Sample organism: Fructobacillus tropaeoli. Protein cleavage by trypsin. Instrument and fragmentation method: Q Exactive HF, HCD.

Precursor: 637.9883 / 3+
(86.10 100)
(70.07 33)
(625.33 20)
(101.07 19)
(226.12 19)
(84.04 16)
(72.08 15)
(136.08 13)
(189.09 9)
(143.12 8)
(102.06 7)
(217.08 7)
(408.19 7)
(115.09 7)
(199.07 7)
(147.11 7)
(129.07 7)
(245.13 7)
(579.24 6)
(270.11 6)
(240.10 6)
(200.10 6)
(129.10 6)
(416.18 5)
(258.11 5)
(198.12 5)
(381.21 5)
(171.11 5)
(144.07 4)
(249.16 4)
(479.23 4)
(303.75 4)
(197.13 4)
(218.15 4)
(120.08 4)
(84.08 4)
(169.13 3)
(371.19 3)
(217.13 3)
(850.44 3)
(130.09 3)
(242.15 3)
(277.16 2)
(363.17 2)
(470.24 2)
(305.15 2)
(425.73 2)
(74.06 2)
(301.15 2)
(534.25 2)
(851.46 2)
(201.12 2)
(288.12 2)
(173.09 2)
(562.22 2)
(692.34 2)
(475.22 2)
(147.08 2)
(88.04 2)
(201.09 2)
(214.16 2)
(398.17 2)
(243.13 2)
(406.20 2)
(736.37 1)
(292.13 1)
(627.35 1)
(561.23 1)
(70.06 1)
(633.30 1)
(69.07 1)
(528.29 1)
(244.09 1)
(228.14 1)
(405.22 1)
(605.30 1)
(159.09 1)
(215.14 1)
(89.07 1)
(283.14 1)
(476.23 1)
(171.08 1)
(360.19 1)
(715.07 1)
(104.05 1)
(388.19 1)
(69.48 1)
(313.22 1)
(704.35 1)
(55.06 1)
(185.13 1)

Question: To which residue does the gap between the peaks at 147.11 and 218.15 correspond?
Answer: The two peaks differ by 71.04; this matches alanine (A), residue mass 71.04.

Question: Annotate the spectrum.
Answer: [(70.07, "Imm-P"), (74.06, "y1++"), (84.04, "Imm-E-H2O"), (84.08, "Imm-K-NH3"), (86.10, "Imm-L/I"), (88.04, "a1"), (101.07, "Imm-Q"), (102.06, "Imm-E"), (120.08, "Imm-F"), (129.10, "y1-H2O"), (130.09, "y1-NH3"), (136.08, "Imm-Y"), (147.11, "y1"), (173.09, "internal TA"), (189.09, "a2"), (198.12, "internal PQ-CO"), (199.07, "b2-H2O"), (200.10, "internal AQ"), (201.12, "y2-NH3"), (214.16, "internal QL-CO"), (215.14, "internal IE-CO"), (217.08, "b2"), (217.13, "internal PF-CO"), (218.15, "y2"), (226.12, "internal PQ"), (240.10, "internal EQ-H2O"), (242.15, "internal QL"), (243.13, "internal IE"), (245.13, "internal PF"), (249.16, "internal YI-CO"), (258.11, "internal EQ"), (270.11, "b3-H2O"), (277.16, "internal YI"), (283.14, "internal TAQ-H2O"), (288.12, "b3"), (292.13, "internal QY"), (301.15, "internal TAQ"), (363.17, "internal AQY"), (371.19, "internal IEQ"), (381.21, "y3"), (388.19, "a4"), (398.17, "b4-H2O"), (406.20, "internal YIE"), (408.19, "internal PFY"), (416.18, "b4"), (425.73, "y7++"), (470.24, "internal PQPF"), (479.23, "internal PFYA"), (528.29, "y4"), (534.25, "internal QYIE"), (561.23, "b5-H2O"), (579.24, "b5"), (625.33, "y5"), (633.30, "internal PQPFY"), (736.37, "y6-NH3"), (850.44, "y7")]

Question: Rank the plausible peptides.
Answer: DTAQYIEQLPQPFYAK
Match probability: 99%
Runners-up: none found

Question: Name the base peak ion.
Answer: The peak at m/z 86.10 is Imm-L/I: the immonium ion of leucine or isoleucine.

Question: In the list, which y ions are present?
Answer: y1, y2, y3, y4, y5 and y7.